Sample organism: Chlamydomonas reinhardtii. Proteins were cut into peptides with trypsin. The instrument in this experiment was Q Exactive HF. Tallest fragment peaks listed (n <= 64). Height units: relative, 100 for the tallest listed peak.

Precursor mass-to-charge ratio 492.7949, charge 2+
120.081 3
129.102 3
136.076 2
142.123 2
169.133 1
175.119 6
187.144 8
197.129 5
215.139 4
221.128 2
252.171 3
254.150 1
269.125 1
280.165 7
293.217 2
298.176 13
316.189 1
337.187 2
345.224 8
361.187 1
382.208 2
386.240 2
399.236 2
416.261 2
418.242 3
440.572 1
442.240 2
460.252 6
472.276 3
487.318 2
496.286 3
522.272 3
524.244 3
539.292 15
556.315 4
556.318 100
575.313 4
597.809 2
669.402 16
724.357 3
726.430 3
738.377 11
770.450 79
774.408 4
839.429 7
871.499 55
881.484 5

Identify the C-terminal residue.
Residue: arginine (R).

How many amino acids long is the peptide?
Residue count: 9.

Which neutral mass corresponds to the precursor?
M = (m/z − 1.00728) × 2 = 983.575 Da.

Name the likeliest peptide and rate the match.
ITTLPNGLR
Estimated confidence: 99%
Other candidates: none

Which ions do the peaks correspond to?
556.318 y5, 770.450 y7, 871.499 y8, 669.402 y6, 539.292 y5-NH3, 298.176 b3-H2O, 345.224 y3, 187.144 a2, 175.119 y1, 197.129 b2-H2O, 215.139 b2, 442.240 y4-NH3, 382.208 internal LPNG, 316.189 b3, 269.125 internal PNG

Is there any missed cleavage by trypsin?
Zero.

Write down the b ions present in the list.
b2 and b3.